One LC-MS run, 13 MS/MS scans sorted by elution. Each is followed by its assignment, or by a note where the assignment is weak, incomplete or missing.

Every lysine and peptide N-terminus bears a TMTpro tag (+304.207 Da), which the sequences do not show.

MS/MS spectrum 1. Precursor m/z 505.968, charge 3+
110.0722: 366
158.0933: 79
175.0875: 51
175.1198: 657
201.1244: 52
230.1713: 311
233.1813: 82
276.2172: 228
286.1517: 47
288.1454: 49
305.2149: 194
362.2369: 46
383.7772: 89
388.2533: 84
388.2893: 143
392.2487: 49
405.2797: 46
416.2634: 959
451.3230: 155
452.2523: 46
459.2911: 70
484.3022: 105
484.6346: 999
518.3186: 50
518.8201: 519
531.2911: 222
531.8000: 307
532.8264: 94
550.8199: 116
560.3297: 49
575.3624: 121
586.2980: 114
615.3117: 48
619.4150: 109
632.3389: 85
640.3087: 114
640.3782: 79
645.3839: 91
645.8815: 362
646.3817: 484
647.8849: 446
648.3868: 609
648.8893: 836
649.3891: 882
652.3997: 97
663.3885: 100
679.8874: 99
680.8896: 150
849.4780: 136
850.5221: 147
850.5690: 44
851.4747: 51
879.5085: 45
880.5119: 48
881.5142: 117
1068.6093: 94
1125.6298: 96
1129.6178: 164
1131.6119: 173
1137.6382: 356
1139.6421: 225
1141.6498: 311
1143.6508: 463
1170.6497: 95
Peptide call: M[+15.9949]KTDIQR
Est. probability: 85%
Other contenders: another sequence or form (prob. 15%)
Ions assigned:
- y1-NH3, 158.0933
- y1, 175.1198
- y2-NH3, 286.1517
- whole tag, 305.2149
- y3, 416.2634
- b1, 452.2523
- b3-H2O 2+, 484.3022
- precursor-CH4SO 3+, 484.6346
- y4, 531.2911
- y6 2+, 532.8264
- b4 2+, 550.8199
- y5-NH3, 615.3117
- y5, 632.3389

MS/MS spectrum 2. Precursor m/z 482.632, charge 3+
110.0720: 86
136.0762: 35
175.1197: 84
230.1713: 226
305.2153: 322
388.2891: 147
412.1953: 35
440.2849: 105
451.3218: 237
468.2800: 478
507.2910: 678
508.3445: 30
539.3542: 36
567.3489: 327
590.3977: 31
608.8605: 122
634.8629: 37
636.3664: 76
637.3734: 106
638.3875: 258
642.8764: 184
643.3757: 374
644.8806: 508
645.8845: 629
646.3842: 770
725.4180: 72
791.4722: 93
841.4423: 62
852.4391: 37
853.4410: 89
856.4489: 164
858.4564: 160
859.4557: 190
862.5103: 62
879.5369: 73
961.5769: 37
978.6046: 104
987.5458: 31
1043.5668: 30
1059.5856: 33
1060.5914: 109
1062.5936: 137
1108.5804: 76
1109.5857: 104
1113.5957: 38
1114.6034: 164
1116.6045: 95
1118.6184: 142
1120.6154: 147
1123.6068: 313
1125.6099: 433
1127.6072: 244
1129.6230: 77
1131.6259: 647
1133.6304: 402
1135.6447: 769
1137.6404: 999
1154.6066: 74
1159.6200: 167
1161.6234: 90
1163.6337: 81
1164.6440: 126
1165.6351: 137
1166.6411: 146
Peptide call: YVASNRK
Est. probability: 85%
Other contenders: another sequence or form (prob. 15%)
Ions assigned:
- Imm-Y, 136.0762
- whole tag, 305.2153
- a1, 440.2849
- y1, 451.3218
- b1, 468.2800
- a2, 539.3542
- b2, 567.3489
- y2-NH3, 590.3977
- b3, 638.3875
- b4, 725.4180
- y4-NH3, 791.4722
- y5-NH3, 862.5103
- y5, 879.5369
- y6-NH3, 961.5769
- y6, 978.6046

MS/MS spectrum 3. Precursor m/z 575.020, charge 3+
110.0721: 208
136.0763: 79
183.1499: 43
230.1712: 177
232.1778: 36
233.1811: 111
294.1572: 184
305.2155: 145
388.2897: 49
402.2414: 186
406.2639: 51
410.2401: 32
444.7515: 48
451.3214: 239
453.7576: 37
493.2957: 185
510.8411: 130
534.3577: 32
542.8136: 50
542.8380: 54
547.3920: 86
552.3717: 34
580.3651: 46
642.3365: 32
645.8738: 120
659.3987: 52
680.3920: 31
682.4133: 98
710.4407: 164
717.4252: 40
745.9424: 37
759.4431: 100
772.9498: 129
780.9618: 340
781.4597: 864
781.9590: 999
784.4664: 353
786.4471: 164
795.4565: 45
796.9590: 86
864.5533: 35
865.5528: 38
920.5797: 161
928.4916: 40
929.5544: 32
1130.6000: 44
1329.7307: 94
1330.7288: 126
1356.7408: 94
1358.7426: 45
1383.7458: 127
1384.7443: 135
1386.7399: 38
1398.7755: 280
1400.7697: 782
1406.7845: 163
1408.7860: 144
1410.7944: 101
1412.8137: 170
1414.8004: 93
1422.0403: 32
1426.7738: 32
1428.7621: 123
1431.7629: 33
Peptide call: TSPGRPLGTTK
Est. probability: 85%
Other contenders: another sequence or form (prob. 15%)
Ions assigned:
- whole tag, 305.2155
- b5 2+, 402.2414
- b1, 406.2639
- y1, 451.3214
- b2, 493.2957
- y2-H2O, 534.3577
- y2, 552.3717
- y10 2+, 659.3987
- y4, 710.4407
- b5-NH3, 786.4471
- y6, 920.5797

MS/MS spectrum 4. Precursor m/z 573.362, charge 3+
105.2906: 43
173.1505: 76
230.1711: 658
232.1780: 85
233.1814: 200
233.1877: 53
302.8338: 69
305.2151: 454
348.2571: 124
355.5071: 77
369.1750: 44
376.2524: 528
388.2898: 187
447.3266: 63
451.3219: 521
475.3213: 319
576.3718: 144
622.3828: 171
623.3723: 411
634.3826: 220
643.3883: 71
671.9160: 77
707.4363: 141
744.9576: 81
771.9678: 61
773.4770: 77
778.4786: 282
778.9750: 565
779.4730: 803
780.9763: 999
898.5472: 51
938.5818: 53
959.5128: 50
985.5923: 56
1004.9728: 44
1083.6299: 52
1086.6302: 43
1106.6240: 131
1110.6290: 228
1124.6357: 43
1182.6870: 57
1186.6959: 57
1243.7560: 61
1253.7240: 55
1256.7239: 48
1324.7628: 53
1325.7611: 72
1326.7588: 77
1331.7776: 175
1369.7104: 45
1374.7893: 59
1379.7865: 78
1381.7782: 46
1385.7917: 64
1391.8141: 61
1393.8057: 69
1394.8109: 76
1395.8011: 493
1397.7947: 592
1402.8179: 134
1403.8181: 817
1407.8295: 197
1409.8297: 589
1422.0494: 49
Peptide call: AVTSKGDK
Est. probability: 75%
Other contenders: another sequence or form (prob. 25%)
Ions assigned:
- whole tag, 305.2151
- a1, 348.2571
- b1, 376.2524
- a2, 447.3266
- y1, 451.3219
- b2, 475.3213
- b3, 576.3718
- y6 2+, 622.3828
- y3, 623.3723
- b7 2+, 634.3826
- y7 2+, 671.9160
- y6, 1243.7560

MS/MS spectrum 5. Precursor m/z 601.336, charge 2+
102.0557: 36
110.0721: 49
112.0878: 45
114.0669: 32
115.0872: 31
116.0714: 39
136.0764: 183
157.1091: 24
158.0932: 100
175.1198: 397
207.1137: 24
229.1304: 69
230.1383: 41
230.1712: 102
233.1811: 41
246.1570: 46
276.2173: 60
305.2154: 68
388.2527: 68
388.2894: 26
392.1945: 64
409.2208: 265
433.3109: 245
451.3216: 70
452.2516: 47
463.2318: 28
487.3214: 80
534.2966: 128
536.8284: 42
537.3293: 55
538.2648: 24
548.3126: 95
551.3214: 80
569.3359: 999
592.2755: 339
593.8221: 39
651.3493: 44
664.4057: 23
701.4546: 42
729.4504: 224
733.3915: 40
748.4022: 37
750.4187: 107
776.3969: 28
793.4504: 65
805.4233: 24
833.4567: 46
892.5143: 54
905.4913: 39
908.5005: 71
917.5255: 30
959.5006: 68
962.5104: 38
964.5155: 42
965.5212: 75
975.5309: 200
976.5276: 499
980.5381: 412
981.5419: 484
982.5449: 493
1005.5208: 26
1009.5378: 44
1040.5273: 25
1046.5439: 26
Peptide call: M[+15.9949]VLEYAR
Est. probability: 99%
Ions assigned:
- Imm-E, 102.0557
- Imm-R-NH3, 112.0878
- Imm-Y, 136.0764
- y1-H2O, 157.1091
- y1-NH3, 158.0932
- y1, 175.1198
- y2-NH3, 229.1304
- y2, 246.1570
- whole tag, 305.2154
- y3-NH3, 392.1945
- y3, 409.2208
- b1, 452.2516
- b2-CH4SO, 487.3214
- y4, 538.2648
- b2, 551.3214
- precursor-CH4SO 2+, 569.3359
- y5, 651.3493
- b3, 664.4057
- b4-CH4SO, 729.4504
- y6-NH3, 733.3915
- y6, 750.4187
- b4, 793.4504
- b5-CH4SO, 892.5143
- b6-H2O, 1009.5378

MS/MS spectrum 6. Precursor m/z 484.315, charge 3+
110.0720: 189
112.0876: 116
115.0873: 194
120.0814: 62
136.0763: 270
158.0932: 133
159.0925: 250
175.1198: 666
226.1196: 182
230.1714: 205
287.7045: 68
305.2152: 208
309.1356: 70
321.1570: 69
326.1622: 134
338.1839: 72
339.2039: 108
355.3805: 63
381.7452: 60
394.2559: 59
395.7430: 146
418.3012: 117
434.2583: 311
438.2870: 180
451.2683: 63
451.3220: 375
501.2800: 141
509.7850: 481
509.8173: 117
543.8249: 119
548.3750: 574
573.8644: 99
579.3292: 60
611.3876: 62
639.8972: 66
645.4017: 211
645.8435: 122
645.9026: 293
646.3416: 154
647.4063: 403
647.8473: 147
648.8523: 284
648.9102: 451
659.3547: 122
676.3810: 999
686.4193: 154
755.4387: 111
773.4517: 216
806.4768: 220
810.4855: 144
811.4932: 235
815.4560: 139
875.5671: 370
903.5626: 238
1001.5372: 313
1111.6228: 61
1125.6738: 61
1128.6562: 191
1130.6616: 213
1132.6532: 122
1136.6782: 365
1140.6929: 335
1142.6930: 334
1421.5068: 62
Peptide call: LRESIPK
Est. probability: 80%
Other contenders: another sequence or form (prob. 20%)
Ions assigned:
- Imm-R-NH3, 112.0876
- b2 2+, 287.7045
- whole tag, 305.2152
- b4 2+, 395.7430
- b1, 418.3012
- y1, 451.3220
- y2, 548.3750
- b3-NH3, 686.4193
- b4-NH3, 773.4517
- a5, 875.5671
- b5, 903.5626

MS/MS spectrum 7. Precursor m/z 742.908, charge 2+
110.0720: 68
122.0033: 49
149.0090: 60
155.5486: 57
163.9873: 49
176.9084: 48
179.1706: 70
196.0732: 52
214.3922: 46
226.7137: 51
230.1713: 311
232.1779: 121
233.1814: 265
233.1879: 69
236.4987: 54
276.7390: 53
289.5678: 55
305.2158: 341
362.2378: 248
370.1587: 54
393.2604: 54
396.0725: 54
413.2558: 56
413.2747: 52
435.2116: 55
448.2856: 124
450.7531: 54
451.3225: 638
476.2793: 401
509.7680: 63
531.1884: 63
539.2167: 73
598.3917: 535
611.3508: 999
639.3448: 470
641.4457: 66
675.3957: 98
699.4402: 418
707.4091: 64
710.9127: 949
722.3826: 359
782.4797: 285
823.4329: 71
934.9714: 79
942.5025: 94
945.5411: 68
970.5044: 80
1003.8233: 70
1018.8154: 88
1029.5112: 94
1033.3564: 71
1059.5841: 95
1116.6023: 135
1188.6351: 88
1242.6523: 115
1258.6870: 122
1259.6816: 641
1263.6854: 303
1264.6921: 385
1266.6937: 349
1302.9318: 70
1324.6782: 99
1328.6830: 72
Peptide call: GNYM[+15.9949]TFK
Est. probability: 70%
Other contenders: another sequence or form (prob. 30%)
Ions assigned:
- whole tag, 305.2158
- b1, 362.2378
- a2, 448.2856
- y1, 451.3225
- b2, 476.2793
- y2, 598.3917
- a3, 611.3508
- b3, 639.3448
- y3, 699.4402
- precursor-CH4SO 2+, 710.9127
- b4-CH4SO, 722.3826
- y4-CH4SO, 782.4797
- b5-CH4SO, 823.4329
- y5-CH4SO, 945.5411
- b6-CH4SO, 970.5044
- y6-CH4SO, 1059.5841

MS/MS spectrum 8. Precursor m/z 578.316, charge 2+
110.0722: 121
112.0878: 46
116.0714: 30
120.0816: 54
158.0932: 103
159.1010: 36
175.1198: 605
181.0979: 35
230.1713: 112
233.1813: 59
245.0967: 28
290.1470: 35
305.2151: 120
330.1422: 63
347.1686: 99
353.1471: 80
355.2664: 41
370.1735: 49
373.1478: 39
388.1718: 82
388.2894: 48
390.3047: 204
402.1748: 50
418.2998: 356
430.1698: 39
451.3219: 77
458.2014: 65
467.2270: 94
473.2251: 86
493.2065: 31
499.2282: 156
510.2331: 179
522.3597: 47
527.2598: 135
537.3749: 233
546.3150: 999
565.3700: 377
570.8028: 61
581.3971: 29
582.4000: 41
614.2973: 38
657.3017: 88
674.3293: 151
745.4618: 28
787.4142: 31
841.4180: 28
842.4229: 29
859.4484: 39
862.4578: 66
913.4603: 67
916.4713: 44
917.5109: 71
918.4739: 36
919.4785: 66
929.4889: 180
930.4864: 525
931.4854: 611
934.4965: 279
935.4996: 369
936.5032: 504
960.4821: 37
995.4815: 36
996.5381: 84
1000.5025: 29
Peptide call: IFPM[+15.9949]GDR
Est. probability: 65%
Other contenders: another sequence or form (prob. 35%)
Ions assigned:
- Imm-R-NH3, 112.0878
- Imm-F, 120.0816
- y1-NH3, 158.0932
- y1, 175.1198
- y2, 290.1470
- whole tag, 305.2151
- y3-NH3, 330.1422
- y3, 347.1686
- a1, 390.3047
- b1, 418.2998
- y5-CH4SO, 527.2598
- a2, 537.3749
- precursor-CH4SO 2+, 546.3150
- b2, 565.3700
- y6-CH4SO, 674.3293
- b4-CH4SO, 745.4618
- b6-CH4SO, 917.5109

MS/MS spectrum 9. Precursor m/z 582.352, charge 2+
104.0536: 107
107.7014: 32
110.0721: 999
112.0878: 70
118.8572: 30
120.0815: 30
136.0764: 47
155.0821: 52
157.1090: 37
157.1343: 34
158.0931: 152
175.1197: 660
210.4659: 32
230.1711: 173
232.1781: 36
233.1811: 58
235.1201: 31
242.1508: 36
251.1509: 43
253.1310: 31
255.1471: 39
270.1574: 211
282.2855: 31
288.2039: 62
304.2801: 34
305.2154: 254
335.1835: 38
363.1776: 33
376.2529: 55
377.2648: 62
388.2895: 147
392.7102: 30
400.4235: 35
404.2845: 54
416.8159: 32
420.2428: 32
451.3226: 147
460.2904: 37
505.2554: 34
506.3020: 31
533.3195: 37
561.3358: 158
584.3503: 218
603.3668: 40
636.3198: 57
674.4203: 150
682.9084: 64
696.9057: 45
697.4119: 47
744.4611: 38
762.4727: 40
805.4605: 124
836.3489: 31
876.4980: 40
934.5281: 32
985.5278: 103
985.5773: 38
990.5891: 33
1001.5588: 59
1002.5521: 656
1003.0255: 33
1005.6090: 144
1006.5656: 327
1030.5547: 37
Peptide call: QQIMALR
Est. probability: 45%
Other contenders: another sequence or form (prob. 55%)
Ions assigned:
- Imm-M, 104.0536
- Imm-R-NH3, 112.0878
- y1-H2O, 157.1090
- y1-NH3, 158.0931
- y1, 175.1197
- y2, 288.2039
- whole tag, 305.2154
- b2, 561.3358
- y5, 603.3668
- b3, 674.4203
- b4, 805.4605
- b5, 876.4980

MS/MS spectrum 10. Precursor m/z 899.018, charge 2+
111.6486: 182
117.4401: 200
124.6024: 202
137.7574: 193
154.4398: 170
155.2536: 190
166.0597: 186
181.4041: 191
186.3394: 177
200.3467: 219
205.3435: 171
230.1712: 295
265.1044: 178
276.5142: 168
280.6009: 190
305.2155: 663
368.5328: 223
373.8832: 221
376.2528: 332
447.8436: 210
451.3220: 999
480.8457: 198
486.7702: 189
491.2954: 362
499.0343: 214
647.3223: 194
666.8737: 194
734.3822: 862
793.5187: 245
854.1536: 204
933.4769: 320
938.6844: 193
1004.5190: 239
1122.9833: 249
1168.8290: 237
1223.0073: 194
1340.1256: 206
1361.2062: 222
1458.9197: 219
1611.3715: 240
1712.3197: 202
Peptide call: WQDAQATLQK
Est. probability: 65%
Other contenders: another sequence or form (prob. 35%)
Ions assigned:
- whole tag, 305.2155
- y1, 451.3220
- b1, 491.2954
- b3, 734.3822
- y4, 793.5187
- b5, 933.4769
- b6, 1004.5190

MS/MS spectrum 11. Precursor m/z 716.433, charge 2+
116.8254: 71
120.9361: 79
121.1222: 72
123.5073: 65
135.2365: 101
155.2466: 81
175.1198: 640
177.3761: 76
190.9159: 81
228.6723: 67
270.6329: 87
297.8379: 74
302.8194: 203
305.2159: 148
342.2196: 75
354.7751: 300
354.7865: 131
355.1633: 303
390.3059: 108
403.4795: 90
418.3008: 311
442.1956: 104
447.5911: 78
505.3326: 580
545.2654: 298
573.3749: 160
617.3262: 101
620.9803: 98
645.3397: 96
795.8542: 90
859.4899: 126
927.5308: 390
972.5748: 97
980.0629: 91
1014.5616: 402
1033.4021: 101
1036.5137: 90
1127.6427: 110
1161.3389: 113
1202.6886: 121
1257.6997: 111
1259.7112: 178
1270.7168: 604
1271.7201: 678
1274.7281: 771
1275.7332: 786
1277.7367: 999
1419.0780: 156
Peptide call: LSPQELTALR
Est. probability: 80%
Other contenders: another sequence or form (prob. 20%)
Ions assigned:
- y1, 175.1198
- whole tag, 305.2159
- y3-NH3, 342.2196
- internal PQE, 355.1633
- a1, 390.3059
- b1, 418.3008
- internal SPQE, 442.1956
- b2, 505.3326
- y5, 573.3749
- b5, 859.4899
- y8, 927.5308
- b6, 972.5748
- y9, 1014.5616
- b8-NH3, 1127.6427

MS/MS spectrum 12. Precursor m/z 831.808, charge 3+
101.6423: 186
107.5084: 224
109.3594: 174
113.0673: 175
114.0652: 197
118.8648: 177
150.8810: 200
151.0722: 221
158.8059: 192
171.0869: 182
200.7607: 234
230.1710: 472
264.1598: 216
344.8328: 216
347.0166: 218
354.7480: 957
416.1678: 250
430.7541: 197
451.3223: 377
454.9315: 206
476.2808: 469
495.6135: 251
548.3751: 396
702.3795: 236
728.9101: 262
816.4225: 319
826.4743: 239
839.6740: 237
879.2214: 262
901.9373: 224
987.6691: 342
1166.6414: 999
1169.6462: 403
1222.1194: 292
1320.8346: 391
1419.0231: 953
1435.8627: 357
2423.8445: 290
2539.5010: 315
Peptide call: GNPENIEDAYVAVIRPK
Est. probability: 95%
Ions assigned:
- y1, 451.3223
- b2, 476.2808
- y2, 548.3751
- b4, 702.3795
- b5, 816.4225
- y6, 987.6691
- y9, 1320.8346
- y10, 1435.8627

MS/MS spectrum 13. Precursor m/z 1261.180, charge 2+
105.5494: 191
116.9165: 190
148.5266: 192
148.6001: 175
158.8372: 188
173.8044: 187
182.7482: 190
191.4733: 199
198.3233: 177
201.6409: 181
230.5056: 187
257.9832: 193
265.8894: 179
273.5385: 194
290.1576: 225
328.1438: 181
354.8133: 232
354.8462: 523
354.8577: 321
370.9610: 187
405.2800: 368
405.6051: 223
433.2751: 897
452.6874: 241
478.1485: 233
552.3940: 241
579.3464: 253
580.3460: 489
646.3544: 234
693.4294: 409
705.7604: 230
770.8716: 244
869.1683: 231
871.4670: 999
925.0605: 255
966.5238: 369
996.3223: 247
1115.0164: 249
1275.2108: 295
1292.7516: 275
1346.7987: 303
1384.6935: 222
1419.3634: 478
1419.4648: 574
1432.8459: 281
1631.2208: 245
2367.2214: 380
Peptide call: QFLSGELEVELTPQGTLAER
Est. probability: 80%
Other contenders: another sequence or form (prob. 20%)
Ions assigned:
- a1, 405.2800
- b1, 433.2751
- b2, 580.3460
- y6, 646.3544
- b3, 693.4294
- y8, 871.4670
- b6, 966.5238

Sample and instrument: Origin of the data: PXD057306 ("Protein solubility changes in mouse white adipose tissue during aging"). Sample species: Mus musculus. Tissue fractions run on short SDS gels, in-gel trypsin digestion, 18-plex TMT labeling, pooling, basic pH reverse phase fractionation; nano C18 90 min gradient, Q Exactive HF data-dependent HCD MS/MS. Digested with trypsin. Instrument: Q Exactive HF (fragmentation by HCD).